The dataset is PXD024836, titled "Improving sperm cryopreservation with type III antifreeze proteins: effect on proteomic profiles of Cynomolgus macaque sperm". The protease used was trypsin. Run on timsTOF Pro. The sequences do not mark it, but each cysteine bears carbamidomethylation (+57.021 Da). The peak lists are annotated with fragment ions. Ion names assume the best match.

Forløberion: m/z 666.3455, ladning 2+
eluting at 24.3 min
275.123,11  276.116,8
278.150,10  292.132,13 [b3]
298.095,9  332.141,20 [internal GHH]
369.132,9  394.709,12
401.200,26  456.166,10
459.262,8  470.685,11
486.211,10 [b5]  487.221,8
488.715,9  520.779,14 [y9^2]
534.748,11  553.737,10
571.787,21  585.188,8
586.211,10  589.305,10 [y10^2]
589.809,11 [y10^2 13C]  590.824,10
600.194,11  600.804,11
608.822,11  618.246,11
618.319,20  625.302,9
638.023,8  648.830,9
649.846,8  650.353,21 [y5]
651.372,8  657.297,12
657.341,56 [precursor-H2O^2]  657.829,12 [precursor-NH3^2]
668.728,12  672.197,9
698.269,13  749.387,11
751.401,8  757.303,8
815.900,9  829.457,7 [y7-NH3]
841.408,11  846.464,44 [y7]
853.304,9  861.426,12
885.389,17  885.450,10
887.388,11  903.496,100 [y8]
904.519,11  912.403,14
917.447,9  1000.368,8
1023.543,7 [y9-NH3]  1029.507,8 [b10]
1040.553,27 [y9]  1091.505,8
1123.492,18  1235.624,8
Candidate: PGHHGPVYALQR (99%)
Monoisotopic mass: 1330.6895 Da
Backbone bonds with an ion: 6 of 11
Precursor neutral mass: 1330.676 Da
Peptide ends: one end was not made by the enzyme
Stretches of unproven order: P1-G2, P6-V7, Y8-L10, Q11-R12